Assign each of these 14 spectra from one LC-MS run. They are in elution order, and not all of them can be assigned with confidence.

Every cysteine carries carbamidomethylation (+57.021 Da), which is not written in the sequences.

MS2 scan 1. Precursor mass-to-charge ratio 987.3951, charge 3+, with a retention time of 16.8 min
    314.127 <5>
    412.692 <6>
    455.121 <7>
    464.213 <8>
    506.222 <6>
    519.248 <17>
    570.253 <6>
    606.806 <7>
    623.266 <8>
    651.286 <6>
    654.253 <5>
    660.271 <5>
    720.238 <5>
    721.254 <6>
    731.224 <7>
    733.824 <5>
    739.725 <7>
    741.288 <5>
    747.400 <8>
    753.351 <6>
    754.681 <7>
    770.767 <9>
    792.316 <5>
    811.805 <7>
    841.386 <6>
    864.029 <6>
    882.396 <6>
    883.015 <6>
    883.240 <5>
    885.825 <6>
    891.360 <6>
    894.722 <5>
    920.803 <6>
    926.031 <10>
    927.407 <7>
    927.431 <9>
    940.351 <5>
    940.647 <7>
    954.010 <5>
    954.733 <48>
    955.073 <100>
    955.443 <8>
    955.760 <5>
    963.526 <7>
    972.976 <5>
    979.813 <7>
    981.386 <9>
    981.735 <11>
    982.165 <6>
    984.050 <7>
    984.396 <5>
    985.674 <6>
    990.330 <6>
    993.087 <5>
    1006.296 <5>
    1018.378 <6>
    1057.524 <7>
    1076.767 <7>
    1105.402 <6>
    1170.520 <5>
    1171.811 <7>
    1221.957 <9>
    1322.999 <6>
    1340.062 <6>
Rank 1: SPEGPREEEAAGGEEES[Phospho]PDSSPHGEASR
Est. probability: 0.75
Competing matches: S[Phospho]PEGPREEEAAGGEEESPDSSPHGEASR (prob. 0.10)
The site of the modification is ambiguous.
Observed mass: 2959.163 Da
Fragment ions under the best match:
y9 2+	464.213
b9 2+	506.222
y5	519.248
y11 2+	570.253
y14-H3PO4 2+	733.824
b7	753.351
b8	882.396
y25 3+	883.015
y26 3+	926.031
y9	927.431
prec-H3PO4 3+	954.733
prec-H3PO4 3+ isotope	955.073
prec-H2O 3+	981.386
prec-NH3 3+	981.735

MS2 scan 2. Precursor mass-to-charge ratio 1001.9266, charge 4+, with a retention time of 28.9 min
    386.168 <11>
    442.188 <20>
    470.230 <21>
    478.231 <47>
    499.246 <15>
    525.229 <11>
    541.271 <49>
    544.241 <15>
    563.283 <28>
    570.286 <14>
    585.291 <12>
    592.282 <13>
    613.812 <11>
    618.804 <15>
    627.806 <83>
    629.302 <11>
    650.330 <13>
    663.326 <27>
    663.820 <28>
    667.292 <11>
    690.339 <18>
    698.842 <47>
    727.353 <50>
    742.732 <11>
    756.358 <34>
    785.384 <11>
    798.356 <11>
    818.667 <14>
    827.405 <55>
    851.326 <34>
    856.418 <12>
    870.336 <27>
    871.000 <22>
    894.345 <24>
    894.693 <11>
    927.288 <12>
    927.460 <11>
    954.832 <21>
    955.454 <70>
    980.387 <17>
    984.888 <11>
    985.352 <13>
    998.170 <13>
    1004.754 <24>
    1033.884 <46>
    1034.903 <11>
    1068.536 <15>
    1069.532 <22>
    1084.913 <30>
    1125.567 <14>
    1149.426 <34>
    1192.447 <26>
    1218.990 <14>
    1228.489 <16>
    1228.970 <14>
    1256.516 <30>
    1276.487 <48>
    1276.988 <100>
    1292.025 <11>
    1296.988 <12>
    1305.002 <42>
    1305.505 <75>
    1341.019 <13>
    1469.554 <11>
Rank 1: AAAGAQASQAQLGEAAGPASETPAGTES[Phospho]PHSSAS[Phospho]PCQEHK
Est. probability: 0.50
Competing matches: AAAGAQASQAQLGEAAGPASETPAGTES[Phospho]PHSS[Phospho]ASPCQEHK (prob. 0.10); AAAGAQASQAQLGEAAGPASETPAGT[Phospho]ESPHSSAS[Phospho]PCQEHK (prob. 0.05); AAAGAQASQAQLGEAAGPASETPAGTESPHSS[Phospho]AS[Phospho]PCQEHK (prob. 0.05)
The site of the modification is ambiguous.
Observed mass: 4003.677 Da
Fragment ions under the best match:
b6	470.230
b7	541.271
b9	756.358
y6	798.356
b10	827.405
y23 3+	851.326
y24 3+	870.336
a11	927.460
b11	955.454
y18-H3PO4 2+	984.888
y17 2+	985.352
y18 2+	1033.884
b12	1068.536
b13	1125.567
y21 2+	1192.447
y23 2+	1276.487
y23 2+ isotope	1276.988
y24 2+	1305.002
y24 2+ isotope	1305.505

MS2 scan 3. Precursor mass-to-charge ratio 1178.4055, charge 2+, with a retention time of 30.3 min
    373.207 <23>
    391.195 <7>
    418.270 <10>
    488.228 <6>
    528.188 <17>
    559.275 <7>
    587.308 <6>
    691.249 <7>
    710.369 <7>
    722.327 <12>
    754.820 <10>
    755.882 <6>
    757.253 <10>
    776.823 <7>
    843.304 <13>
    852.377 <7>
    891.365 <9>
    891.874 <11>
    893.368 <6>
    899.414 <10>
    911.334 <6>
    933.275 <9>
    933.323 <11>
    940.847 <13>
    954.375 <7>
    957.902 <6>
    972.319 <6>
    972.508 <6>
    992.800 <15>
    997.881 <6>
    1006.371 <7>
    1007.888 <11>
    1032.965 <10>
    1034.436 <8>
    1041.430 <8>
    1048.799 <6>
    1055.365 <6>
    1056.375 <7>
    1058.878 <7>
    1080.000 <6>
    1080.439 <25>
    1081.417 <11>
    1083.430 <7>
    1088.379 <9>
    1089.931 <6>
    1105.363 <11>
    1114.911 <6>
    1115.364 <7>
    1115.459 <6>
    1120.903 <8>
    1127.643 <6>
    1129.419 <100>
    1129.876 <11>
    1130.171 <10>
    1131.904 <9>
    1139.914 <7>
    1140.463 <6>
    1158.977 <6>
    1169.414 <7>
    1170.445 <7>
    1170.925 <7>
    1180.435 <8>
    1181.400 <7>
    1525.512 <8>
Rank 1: MDDDSYS[Phospho]HHS[Phospho]GLEYADPEK
Est. probability: 0.35
Competing matches: MDDDS[Phospho]YSHHS[Phospho]GLEYADPEK (prob. 0.20); MDDDSY[Phospho]SHHS[Phospho]GLEYADPEK (prob. 0.15)
The site of the modification is ambiguous.
Observed mass: 2354.796 Da
Fragment ions under the best match:
y3	373.207
y4	488.228
y5	559.275
y6	722.327
y15-H3PO4 2+	891.365
y15-H3PO4 2+ isotope	891.874
y16 2+	997.881
y17-H3PO4 2+	1006.371
y17 2+	1055.365
b18-H3PO4 2+	1056.375
b18 2+	1105.363
prec-H3PO4 2+	1129.419
prec-H2O 2+	1169.414

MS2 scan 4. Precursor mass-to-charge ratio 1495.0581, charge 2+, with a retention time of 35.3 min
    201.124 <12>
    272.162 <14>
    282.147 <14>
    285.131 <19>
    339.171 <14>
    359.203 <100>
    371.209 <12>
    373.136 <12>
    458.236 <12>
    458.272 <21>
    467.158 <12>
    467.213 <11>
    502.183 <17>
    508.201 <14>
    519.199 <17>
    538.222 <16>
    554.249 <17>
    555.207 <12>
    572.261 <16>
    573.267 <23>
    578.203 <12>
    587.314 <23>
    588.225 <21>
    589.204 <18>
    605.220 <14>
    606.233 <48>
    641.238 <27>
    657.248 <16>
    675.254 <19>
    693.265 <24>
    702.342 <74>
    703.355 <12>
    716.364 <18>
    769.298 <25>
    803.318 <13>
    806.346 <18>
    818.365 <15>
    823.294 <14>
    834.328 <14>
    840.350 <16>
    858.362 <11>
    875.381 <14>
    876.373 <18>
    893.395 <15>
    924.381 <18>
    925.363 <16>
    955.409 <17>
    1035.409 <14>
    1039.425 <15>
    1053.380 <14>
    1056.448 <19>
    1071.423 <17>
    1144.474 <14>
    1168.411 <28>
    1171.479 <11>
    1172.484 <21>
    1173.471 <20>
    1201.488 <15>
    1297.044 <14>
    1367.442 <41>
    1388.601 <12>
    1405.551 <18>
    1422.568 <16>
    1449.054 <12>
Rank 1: SISQSSTDSYSSAASYTDS[Phospho]S[Phospho]DDEVSPR
Est. probability: 0.85
Competing matches: nothing close
Modified residues: phosphorylation on S19 and phosphorylation on S20 | Explained intensity: 33% | Observed mass: 2988.102 Da
Fragment ions:
b2	201.124
y3	359.203
y4	458.272
b6-H2O	572.261
y5	587.314
y6	702.342
b8	806.346
b9-H2O	875.381
b9	893.395
b10-NH3	1039.425
y9-H3PO4	1053.380
b10	1056.448
y10-H3PO4	1168.411
y11	1367.442

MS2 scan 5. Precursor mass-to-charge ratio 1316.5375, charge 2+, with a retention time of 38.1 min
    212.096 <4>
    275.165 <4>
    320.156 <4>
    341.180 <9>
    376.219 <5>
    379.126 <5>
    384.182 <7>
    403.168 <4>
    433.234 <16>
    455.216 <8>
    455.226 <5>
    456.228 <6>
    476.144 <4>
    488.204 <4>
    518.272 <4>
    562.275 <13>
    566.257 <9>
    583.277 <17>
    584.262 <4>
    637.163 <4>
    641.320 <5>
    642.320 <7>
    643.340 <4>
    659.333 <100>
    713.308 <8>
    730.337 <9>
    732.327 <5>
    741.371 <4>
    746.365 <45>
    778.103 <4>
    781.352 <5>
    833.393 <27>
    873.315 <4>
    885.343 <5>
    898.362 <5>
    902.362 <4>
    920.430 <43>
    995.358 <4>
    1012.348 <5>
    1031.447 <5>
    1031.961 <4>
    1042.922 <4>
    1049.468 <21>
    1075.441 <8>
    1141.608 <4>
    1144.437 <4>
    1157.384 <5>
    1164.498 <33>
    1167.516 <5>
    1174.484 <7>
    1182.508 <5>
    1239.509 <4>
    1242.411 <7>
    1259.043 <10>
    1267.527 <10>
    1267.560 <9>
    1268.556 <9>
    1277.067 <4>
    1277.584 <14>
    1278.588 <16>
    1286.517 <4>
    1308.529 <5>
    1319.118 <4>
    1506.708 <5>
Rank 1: GLNTSQES[Phospho]DDDILDESSSPEGTQK
Est. probability: 0.85
Competing matches: GLNTS[Phospho]QESDDDILDESSSPEGTQK (prob. 0.05)
The site of the modification is ambiguous.
Modified residues: phosphorylation on S8 | Explained intensity: 68% | Observed mass: 2631.060 Da
Fragment ions under the best match:
y3	376.219
y4	433.234
b5-H2O	455.226
y5	562.275
b6-H2O	583.277
b6-NH3	584.262
y6-H2O	641.320
y6-NH3	642.320
y6	659.333
b7-NH3	713.308
b7	730.337
y7	746.365
y8	833.393
y9	920.430
b9	1012.348
y10-H2O	1031.447
y10	1049.468
b11-H3PO4	1144.437
y11	1164.498
y21 2+	1174.484
y22-H3PO4 2+	1182.508
b11	1242.411
prec-H3PO4 2+	1267.560
y12	1277.584
y12 isotope	1278.588

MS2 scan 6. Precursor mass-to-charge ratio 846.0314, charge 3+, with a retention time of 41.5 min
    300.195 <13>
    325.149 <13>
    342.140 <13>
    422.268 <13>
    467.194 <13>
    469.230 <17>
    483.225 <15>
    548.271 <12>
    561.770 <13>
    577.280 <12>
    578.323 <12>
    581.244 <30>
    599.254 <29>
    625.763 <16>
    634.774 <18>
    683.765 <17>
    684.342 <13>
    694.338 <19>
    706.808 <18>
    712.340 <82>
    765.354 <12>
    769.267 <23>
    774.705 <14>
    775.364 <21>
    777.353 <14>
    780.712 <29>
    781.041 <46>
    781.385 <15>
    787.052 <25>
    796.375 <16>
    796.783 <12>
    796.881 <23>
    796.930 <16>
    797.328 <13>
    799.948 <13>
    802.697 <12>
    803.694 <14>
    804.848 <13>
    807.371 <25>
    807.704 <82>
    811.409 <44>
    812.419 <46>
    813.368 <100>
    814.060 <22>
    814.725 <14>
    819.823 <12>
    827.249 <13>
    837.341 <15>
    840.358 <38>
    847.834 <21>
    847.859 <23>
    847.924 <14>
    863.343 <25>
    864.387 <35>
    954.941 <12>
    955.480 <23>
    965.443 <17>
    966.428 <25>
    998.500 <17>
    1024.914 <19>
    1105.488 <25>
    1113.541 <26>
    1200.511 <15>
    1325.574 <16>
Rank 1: HGSMVSLVSGASGYS[Phospho]ATSTSS[Phospho]FKK
Est. probability: 0.35
Competing matches: HGSMVSLVSGASGYS[Phospho]ATSTS[Phospho]SFKK (prob. 0.20); HGSMVSLVSGASGYSAT[Phospho]STSS[Phospho]FKK (prob. 0.10); HGSMVSLVSGASGY[Phospho]SATSTSS[Phospho]FKK (prob. 0.05)
The site of the modification is ambiguous.
Observed mass: 2535.072 Da
Fragment ions under the best match:
y3	422.268
b10-H2O 2+	469.230
y8 2+	483.225
b12-H2O 2+	548.271
y5-H3PO4	578.323
b6-H2O	581.244
b6	599.254
y11-H3PO4 2+	634.774
y11 2+	683.765
b7-H2O	694.338
y13-H3PO4 2+	706.808
b7	712.340
y6	777.353
b8	811.409
b8 isotope	812.419
prec-H3PO4 3+	813.368
y15 2+	819.823
prec-NH3 3+	840.358
y16 2+	863.343
y7	864.387
b10	955.480
y8	965.443
y10-H3PO4	1105.488
b12	1113.541
y12-H3PO4	1325.574

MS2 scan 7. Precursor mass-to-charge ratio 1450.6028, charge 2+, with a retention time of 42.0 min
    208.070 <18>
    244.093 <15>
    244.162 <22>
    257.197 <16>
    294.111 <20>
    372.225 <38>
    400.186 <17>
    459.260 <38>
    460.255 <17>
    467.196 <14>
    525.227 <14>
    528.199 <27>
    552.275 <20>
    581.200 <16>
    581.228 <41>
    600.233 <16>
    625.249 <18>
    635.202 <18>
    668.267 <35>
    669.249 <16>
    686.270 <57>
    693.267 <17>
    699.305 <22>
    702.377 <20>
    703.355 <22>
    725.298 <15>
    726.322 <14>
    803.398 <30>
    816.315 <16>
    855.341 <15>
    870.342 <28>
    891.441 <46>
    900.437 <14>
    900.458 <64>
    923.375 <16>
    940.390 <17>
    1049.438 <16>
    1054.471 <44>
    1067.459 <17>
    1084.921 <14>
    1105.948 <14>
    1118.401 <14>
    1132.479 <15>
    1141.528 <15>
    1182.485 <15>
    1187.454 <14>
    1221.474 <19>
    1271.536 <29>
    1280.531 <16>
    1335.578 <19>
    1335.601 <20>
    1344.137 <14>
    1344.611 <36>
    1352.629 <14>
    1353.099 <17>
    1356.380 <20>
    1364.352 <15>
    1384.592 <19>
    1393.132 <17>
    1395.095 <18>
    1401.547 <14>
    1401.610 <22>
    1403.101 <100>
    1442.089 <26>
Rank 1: SHSESASPSALSS[Phospho]SPNNLS[Phospho]PTGWSQPK
Est. probability: 0.30
Competing matches: SHSESASPSALS[Phospho]SSPNNLS[Phospho]PTGWSQPK (prob. 0.30); SHSESASPSALSSS[Phospho]PNNLS[Phospho]PTGWSQPK (prob. 0.25)
The site of the modification is ambiguous.
Observed mass: 2899.191 Da
Fragment ions under the best match:
y2	244.162
y3	372.225
y4	459.260
b5	528.199
b6-H2O	581.228
b7-H2O	668.267
b7	686.270
y7	803.398
b9	870.342
y8	900.458
b10-H2O	923.375
y9-H2O	1049.438
b11	1054.471
y9	1067.459
b12	1141.528
b23 2+	1221.474
prec-H3PO4 2+	1401.610
prec-NH3 2+	1442.089

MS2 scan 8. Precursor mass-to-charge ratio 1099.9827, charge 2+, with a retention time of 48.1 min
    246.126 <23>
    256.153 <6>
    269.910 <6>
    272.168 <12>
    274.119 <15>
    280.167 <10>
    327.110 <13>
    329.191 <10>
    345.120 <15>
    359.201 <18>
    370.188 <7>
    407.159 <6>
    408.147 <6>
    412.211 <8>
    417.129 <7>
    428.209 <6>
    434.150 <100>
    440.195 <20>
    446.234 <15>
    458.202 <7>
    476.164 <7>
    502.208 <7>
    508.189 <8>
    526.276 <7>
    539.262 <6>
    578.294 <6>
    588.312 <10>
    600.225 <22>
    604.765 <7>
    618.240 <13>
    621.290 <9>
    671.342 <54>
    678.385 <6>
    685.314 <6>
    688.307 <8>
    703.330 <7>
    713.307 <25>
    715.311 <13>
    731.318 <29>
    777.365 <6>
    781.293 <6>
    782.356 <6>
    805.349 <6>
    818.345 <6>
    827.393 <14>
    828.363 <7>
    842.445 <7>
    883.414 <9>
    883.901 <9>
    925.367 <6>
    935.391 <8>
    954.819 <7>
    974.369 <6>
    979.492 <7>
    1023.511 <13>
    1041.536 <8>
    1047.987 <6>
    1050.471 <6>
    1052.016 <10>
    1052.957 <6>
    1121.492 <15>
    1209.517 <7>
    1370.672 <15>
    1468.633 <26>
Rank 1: CICPSLPYSPVSS[Phospho]PQSSPR
Est. probability: 0.90
Competing matches: CICPSLPYSPVS[Phospho]SPQSSPR (prob. 0.10)
The site of the modification is ambiguous.
Modified residues: phosphorylation on S13 | Explained intensity: 61% | Observed mass: 2197.951 Da
Fragment ions under the best match:
a2	246.126
y2	272.168
b2	274.119
int. CPS-H2O	327.110
int. CPS	345.120
y3	359.201
b3	434.150
y4	446.234
int. ICPS	458.202
b5-H2O	600.225
y11 2+	604.765
b5	618.240
y6	671.342
b6-H2O	713.307
b6	731.318
y14-H2O 2+	782.356
y8-H3PO4	827.393
b7	828.363
y16 2+	883.414
y8	925.367
y10-H3PO4	1023.511
y10	1121.492
y13-H3PO4	1370.672
y13	1468.633

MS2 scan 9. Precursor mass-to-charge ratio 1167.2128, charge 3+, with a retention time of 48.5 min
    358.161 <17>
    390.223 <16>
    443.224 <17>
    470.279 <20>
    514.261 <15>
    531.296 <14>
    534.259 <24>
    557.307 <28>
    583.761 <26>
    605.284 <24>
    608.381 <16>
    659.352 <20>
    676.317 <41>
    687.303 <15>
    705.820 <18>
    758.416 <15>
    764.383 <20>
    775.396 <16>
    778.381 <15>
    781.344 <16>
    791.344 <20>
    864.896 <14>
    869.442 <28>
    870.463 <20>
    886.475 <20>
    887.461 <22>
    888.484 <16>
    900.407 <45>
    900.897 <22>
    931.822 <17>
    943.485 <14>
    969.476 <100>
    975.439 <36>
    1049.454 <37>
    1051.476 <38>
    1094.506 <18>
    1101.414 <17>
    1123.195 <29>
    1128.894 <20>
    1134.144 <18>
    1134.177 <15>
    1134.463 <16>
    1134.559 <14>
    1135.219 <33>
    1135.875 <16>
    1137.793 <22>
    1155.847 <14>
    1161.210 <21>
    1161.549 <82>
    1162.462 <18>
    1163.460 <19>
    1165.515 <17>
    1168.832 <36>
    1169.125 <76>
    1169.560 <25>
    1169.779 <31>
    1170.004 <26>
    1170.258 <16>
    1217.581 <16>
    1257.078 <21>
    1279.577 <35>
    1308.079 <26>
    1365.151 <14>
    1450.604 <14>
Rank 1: QFIAAQNLGPASGHGTPASSPSSSSLPS[Phospho]PMSPTPR
Est. probability: 0.40
Competing matches: QFIAAQNLGPASGHGTPASS[Phospho]PSSSSLPSPMSPTPR (prob. 0.15); QFIAAQNLGPASGHGTPASSPSSSS[Phospho]LPSPMSPTPR (prob. 0.10); QFIAAQNLGPASGHGTPASSPSSS[Phospho]SLPSPMSPTPR (prob. 0.05)
The site of the modification is ambiguous.
Observed mass: 3498.617 Da
Fragment ions under the best match:
b4-NH3	443.224
y4	470.279
b5-NH3	514.261
b5	531.296
y5	557.307
b6	659.352
b8-NH3	869.442
b8	886.475
y19 2+	975.439
y9	1049.454
prec-H3PO4 3+	1134.559
prec-H2O 3+	1161.210
prec-NH3 3+	1161.549
b25 2+	1169.560
b26-NH3 2+	1217.581

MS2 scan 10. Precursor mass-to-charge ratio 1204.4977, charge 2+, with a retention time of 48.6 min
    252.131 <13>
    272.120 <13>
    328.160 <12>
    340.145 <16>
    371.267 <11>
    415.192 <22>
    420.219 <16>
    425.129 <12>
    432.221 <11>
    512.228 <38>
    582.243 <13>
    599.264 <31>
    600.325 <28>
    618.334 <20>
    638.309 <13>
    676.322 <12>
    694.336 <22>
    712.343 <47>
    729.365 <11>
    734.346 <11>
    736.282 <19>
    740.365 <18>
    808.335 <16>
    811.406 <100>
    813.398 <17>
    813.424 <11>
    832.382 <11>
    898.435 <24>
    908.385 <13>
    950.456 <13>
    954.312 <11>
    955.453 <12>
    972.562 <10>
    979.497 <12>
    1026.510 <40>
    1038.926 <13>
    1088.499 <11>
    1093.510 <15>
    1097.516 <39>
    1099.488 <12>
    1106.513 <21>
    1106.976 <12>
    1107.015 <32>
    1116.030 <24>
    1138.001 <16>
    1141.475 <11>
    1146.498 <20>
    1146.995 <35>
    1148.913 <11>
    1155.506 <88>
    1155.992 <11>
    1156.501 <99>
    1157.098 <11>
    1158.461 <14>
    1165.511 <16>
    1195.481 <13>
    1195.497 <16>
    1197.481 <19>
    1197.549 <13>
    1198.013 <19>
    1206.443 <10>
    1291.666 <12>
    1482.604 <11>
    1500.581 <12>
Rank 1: HGSMVSLVSGASGYS[Phospho]ATSTSS[Phospho]FK
Est. probability: 0.20
Competing matches: HGSMVSLVSGASGYS[Phospho]ATSTS[Phospho]SFK (prob. 0.20); HGSMVSLVSGASGYS[Phospho]ATS[Phospho]TSSFK (prob. 0.10); HGSMVSLVSGAS[Phospho]GYSATSTSS[Phospho]FK (prob. 0.05)
The site of the modification is ambiguous.
Observed mass: 2406.981 Da
Fragment ions under the best match:
b5	512.228
b6	599.264
y6-H3PO4	638.309
b7-H2O	694.336
b7	712.343
y6	736.282
b8	811.406
b9	898.435
y8	908.385
b10	955.453
b11	1026.510
prec-H3PO4 2+	1155.506
prec-H2O 2+	1195.497
y11-H3PO4	1197.481
b15-H2O	1482.604

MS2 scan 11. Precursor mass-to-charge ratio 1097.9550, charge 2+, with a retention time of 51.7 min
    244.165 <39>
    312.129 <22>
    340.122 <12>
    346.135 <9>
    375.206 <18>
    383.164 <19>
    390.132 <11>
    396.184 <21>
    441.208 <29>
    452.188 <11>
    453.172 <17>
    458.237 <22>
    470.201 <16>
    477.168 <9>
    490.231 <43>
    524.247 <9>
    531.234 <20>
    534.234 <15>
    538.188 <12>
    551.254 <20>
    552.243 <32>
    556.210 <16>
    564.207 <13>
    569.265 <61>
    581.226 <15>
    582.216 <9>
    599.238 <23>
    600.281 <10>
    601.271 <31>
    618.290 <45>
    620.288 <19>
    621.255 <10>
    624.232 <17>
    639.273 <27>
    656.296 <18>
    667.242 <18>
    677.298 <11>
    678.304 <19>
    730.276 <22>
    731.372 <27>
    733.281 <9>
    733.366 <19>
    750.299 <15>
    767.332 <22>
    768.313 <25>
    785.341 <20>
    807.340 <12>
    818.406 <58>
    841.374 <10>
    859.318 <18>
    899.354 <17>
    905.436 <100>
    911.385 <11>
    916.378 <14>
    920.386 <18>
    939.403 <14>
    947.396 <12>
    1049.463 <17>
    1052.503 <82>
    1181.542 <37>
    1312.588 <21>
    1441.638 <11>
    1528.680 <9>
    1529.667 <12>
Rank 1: SVAS[Phospho]NQSEMEFSSLQDMPK
Est. probability: 0.65
Competing matches: S[Phospho]VASNQSEMEFSSLQDMPK (prob. 0.30)
The site of the modification is ambiguous.
Observed mass: 2193.895 Da
Fragment ions under the best match:
y2	244.165
y3	375.206
int. EME	390.132
b5-H3PO4	441.208
y4	490.231
b6-H3PO4	569.265
y5-H2O	600.281
y5	618.290
b7-H3PO4	656.296
b6	667.242
y6	731.372
b8-H3PO4	785.341
y7	818.406
y8	905.436
b9-H3PO4	916.378
y9	1052.503
y10	1181.542
y11	1312.588
y12	1441.638

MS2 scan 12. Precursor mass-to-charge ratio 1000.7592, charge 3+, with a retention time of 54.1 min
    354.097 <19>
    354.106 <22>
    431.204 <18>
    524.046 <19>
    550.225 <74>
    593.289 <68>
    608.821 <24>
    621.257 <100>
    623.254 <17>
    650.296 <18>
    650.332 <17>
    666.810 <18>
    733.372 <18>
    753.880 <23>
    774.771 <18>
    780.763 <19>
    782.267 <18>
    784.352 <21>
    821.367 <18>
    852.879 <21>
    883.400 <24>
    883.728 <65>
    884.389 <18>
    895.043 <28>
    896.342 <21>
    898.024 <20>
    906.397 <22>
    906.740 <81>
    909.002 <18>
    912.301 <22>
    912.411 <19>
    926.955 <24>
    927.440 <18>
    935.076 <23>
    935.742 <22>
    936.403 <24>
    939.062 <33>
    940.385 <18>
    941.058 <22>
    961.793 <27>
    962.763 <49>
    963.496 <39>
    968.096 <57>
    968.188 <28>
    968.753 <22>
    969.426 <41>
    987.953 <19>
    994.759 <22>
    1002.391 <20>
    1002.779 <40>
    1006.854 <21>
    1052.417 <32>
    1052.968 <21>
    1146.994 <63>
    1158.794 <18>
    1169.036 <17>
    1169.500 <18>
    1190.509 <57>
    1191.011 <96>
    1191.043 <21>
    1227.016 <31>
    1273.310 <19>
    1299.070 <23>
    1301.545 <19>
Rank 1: VSS[Phospho]PVASGMSS[Phospho]PSGGSTVSFSHTLPDFSK
Est. probability: 0.25
Competing matches: VSS[Phospho]PVASGMS[Phospho]SPSGGSTVSFSHTLPDFSK (prob. 0.15); VSS[Phospho]PVASGMSSPSGGSTVS[Phospho]FSHTLPDFSK (prob. 0.05); VSS[Phospho]PVASGMSSPSGGSTVSFS[Phospho]HTLPDFSK (prob. 0.05)
The site of the modification is ambiguous.
Observed mass: 2999.256 Da
Fragment ions under the best match:
b3	354.106
b5	550.225
y5	593.289
b6	621.257
y13 2+	733.372
b9	896.342
y8-NH3	927.440
prec-H3PO4 3+	968.096
prec-H2O 3+	994.759
b11-H3PO4	1052.417
y20 2+	1052.968
y22 2+	1146.994
y23 2+	1190.509
y23 2+ isotope	1191.011
b26-H2O 2+	1301.545

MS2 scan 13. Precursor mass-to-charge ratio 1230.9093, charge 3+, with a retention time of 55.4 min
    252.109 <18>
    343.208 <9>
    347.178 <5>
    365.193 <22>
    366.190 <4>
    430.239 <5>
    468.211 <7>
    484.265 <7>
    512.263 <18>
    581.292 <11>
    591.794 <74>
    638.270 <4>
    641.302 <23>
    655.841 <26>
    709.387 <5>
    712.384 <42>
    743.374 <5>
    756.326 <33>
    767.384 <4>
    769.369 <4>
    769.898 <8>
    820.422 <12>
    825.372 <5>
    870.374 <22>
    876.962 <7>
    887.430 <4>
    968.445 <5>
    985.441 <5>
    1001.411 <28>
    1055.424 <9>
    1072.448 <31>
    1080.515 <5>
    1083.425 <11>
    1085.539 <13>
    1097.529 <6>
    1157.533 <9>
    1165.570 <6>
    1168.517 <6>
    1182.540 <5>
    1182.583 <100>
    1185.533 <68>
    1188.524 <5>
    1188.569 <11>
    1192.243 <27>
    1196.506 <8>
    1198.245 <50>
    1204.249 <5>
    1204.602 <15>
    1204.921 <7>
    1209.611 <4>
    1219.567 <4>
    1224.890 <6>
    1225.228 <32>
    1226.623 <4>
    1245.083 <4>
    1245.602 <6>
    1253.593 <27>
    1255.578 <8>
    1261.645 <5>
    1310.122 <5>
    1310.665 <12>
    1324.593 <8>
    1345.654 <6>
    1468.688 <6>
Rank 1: HNLFEDNMALPSES[Phospho]VSSLTDLKPPTGSNQASPAR
Est. probability: 0.35
Competing matches: HNLFEDNMALPS[Phospho]ESVSSLTDLKPPTGSNQASPAR (prob. 0.20); HNLFEDNMALPSESVS[Phospho]SLTDLKPPTGSNQASPAR (prob. 0.20); HNLFEDNMALPSESVSS[Phospho]LTDLKPPTGSNQASPAR (prob. 0.20)
The site of the modification is ambiguous.
Observed mass: 3689.706 Da
Fragment ions under the best match:
b2	252.109
y3	343.208
b3-H2O	347.178
b3	365.193
y4	430.239
a4	484.265
b4	512.263
y12 2+	591.794
b5	641.302
y13 2+	655.841
y14 2+	712.384
y7	743.374
b6	756.326
y15 2+	769.898
y16 2+	820.422
b7	870.374
y17 2+	876.962
y9	887.430
b8	1001.411
b9-NH3	1055.424
b9	1072.448
y11	1085.539
a10	1157.533
y12	1182.583
b10	1185.533
prec-H3PO4 3+	1198.245
y24-H3PO4 2+	1204.602
prec-H2O 3+	1224.890
prec-NH3 3+	1225.228
y24-NH3 2+	1245.083
y24 2+	1253.593
y25 2+	1310.122
y26 2+	1345.654

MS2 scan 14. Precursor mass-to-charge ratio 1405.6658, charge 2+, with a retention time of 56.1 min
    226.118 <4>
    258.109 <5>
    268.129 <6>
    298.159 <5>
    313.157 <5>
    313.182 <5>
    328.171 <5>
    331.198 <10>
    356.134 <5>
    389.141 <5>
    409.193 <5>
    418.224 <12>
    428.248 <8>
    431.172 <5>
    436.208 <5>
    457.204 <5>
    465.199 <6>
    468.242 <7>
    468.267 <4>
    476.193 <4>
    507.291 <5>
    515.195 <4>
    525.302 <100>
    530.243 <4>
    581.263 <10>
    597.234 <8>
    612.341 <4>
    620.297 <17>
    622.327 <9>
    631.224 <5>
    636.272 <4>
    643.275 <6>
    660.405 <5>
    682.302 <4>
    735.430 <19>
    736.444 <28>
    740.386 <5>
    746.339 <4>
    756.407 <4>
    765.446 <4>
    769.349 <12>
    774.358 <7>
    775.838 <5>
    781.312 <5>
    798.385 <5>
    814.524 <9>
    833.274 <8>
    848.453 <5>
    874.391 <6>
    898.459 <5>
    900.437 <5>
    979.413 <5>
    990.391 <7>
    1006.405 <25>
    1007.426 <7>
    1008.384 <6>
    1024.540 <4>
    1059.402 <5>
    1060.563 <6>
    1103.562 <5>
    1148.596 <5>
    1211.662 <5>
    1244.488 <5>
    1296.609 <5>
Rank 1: [Gln->pyro-Glu]-QPSWDPSPVSST[Phospho]VPAPSPLSAAAVSPSK
Est. probability: 0.15
Competing matches: [Gln->pyro-Glu]-QPSWDPSPVSS[Phospho]TVPAPSPLSAAAVSPSK (prob. 0.15); [Gln->pyro-Glu]-QPSWDPSPVS[Phospho]STVPAPSPLSAAAVSPSK (prob. 0.10); [Gln->pyro-Glu]-QPSWDPSPVSSTVPAPS[Phospho]PLSAAAVSPSK (prob. 0.05)
The site of the modification is ambiguous.
Observed mass: 2809.317 Da
Fragment ions under the best match:
a3	268.129
y3-H2O	313.182
y3	331.198
y4	418.224
b5	597.234
b7	781.312
y13	1211.662

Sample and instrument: The sample derives from Homo sapiens. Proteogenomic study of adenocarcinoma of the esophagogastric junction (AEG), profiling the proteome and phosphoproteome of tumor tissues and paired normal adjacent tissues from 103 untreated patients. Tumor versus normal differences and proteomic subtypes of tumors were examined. Enzyme used for proteolysis: trypsin. MS used: autoflex.